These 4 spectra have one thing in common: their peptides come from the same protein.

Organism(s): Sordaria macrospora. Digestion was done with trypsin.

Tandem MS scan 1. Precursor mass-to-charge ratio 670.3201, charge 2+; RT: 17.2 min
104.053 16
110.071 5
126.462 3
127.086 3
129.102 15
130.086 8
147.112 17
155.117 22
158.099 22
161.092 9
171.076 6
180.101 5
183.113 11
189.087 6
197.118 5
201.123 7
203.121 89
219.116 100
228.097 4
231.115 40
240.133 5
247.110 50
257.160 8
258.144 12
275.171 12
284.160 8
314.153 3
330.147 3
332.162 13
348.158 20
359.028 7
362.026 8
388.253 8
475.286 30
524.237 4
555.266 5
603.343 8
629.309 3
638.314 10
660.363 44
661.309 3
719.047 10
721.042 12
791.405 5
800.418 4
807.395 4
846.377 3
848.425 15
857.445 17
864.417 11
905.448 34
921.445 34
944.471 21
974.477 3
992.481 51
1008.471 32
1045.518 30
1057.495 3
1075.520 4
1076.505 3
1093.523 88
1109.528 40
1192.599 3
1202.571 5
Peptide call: M[+15.9949]VTSGGMGQSLQK (confidence 99%)
What each peak is: 104.053 (imm M), 129.102 (y1-H2O+), 130.086 (y1-NH3+), 147.112 (y1+), 161.092 (int(TS-CO)), 171.076 (int(TS-H2O)), 183.113 (b2-CH4SO+), 189.087 (int(TS)), 201.123 (int(VT)), 219.116 (a2+), 247.110 (b2+), 257.160 (y2-H2O+), 258.144 (y2-NH3+), 275.171 (y2+), 284.160 (b3-CH4SO+), 330.147 (b3-H2O+), 348.158 (b3+), 388.253 (y3+), 475.286 (y4+), 603.343 (y5+), 660.363 (y6+), 661.309 (prec-H2O++), 791.405 (y7+), 848.425 (y8+), 905.448 (y9+), 974.477 (y10-H2O+), 992.481 (y10+), 1075.520 (y11-H2O+), 1076.505 (y11-NH3+), 1093.523 (y11+), 1192.599 (y12+)

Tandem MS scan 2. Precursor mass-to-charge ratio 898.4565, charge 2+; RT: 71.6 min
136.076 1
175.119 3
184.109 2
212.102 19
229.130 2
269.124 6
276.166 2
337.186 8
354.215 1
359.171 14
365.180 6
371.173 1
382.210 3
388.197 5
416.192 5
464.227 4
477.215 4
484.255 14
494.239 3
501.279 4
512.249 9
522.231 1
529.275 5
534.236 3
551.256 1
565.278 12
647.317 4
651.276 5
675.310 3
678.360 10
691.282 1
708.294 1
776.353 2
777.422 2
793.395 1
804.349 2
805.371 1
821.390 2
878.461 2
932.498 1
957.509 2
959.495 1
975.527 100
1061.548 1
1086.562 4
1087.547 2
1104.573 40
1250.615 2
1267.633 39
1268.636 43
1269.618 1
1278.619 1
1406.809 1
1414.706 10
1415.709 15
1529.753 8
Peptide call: LGPNFYEPTVITGMTR (confidence 99%)
What each peak is: 136.076 (imm Y), 175.119 (y1+), 184.109 (int(PN-CO)), 212.102 (int(PN)), 269.124 (int(GPN)), 276.166 (y2+), 354.215 (a4+), 359.171 (int(PNF)), 365.180 (b4-NH3+), 382.210 (b4+), 416.192 (int(GPNF)), 464.227 (y4+), 501.279 (a5+), 512.249 (b5-NH3+), 522.231 (int(PNFY)), 529.275 (b5+), 565.278 (y5+), 651.276 (int(PNFYE)), 675.310 (b6-NH3+), 678.360 (y6+), 777.422 (y7+), 804.349 (b7-NH3+), 821.390 (b7+), 878.461 (y8+), 957.509 (y9-H2O+), 975.527 (y9+), 1086.562 (y10-H2O+), 1087.547 (y10-NH3+), 1104.573 (y10+), 1250.615 (y11-NH3+), 1267.633 (y11+), 1268.636 (y11+ M+1), 1414.706 (y12+), 1415.709 (y12+ M+1)

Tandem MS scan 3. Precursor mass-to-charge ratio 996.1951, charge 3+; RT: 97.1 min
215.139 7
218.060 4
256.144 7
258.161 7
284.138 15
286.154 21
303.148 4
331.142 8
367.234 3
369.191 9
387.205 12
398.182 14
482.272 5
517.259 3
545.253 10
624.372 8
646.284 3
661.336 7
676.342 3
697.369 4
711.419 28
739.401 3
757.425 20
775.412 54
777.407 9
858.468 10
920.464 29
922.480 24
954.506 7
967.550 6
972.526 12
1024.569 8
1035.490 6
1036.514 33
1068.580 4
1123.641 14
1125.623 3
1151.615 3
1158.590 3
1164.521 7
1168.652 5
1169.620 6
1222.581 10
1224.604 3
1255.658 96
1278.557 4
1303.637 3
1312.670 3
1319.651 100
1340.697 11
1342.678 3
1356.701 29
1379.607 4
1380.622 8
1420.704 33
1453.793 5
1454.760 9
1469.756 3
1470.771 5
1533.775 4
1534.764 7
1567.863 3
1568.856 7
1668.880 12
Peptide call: VWTIKEPIGVC[+57.0215]GLITPWNFPAAM[+15.9949]ITR (confidence 99%)
What each peak is: 215.139 (int(TI)), 218.060 (int(C[+57.0215]G)), 256.144 (int(PW-CO)), 258.161 (a2+), 284.138 (int(PW)), 286.154 (b2+), 331.142 (int(C[+57.0215]GL)), 367.234 (int(PIGV)), 369.191 (b3-H2O+), 387.205 (b3+), 398.182 (int(PWN)), 482.272 (b4-H2O+), 661.336 (y6-NH3+), 739.401 (b6-H2O+), 757.425 (b6+), 775.412 (y7+), 922.480 (y8+), 967.550 (b8+), 972.526 (y9-CH4SO+), 1024.569 (b9+), 1036.514 (y9+), 1123.641 (b10+), 1222.581 (y10+), 1255.658 (y11-CH4SO+), 1319.651 (y11+), 1340.697 (b12+), 1342.678 (y24-NH3++), 1356.701 (y12-CH4SO+), 1420.704 (y12+), 1453.793 (b13+), 1533.775 (y13+)

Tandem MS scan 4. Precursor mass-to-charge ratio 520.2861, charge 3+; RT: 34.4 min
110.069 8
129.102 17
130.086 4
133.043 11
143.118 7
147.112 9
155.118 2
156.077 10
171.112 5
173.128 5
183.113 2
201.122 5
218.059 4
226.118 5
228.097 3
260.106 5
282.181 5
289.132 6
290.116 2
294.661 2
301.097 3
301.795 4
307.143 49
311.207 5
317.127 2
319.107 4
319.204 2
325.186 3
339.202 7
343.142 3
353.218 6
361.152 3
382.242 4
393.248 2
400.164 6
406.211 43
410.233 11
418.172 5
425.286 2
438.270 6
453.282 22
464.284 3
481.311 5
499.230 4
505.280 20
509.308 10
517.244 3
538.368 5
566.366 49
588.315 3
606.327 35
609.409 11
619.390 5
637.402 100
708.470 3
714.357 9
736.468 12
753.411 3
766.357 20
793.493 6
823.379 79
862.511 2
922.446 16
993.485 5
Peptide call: KVGPALAVGC[+57.0215]TVVC[+57.0215]K (confidence 99%)
What each peak is: 129.102 (y1-H2O+), 130.086 (y1-NH3+), 133.043 (imm C(cam)), 143.118 (int(AV-CO)), 147.112 (y1+), 171.112 (int(AV)), 173.128 (int(TV-CO)), 183.113 (b4-NH3++), 201.122 (int(TV)), 218.059 (int(GC[+57.0215])), 226.118 (int(GPA)), 260.106 (int(VC[+57.0215])), 282.181 (int(PAL)), 289.132 (y2-H2O+), 290.116 (y2-NH3+), 294.661 (y5-H2O++), 301.097 (int(GC[+57.0215]T-H2O)), 307.143 (y2+), 317.127 (int(VGC[+57.0215])), 319.107 (int(GC[+57.0215]T)), 319.204 (b7++), 325.186 (int(VGPA)), 339.202 (int(GPAL)), 343.142 (int(C[+57.0215]TV-H2O)), 353.218 (int(PALA)), 361.152 (int(C[+57.0215]TV)), 382.242 (b4+), 406.211 (y3+), 418.172 (int(VGC[+57.0215]T)), 425.286 (a5+), 453.282 (b5+), 505.280 (y4+), 509.308 (int(PALAVG)), 538.368 (a6+), 566.366 (b6+), 588.315 (y5-H2O+), 606.327 (y5+), 609.409 (a7+), 619.390 (b7-H2O+), 637.402 (b7+), 736.468 (b8+), 766.357 (y6+), 793.493 (b9+), 823.379 (y7+), 922.446 (y8+), 993.485 (y9+)

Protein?
Succinate-semialdehyde dehydrogenase (SMACR_00212, A0A8S9A7Z7).

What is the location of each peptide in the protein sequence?
VWTIKEPIGVCGLITPWNFPAAMITR (184-209), KVGPALAVGCTVVCK (210-224), LGPNFYEPTVITGMTR (411-426), MVTSGGMGQSLQK (525-537).

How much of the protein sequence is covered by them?
The sequence coverage is 70 of 537 residues, equal to 13%.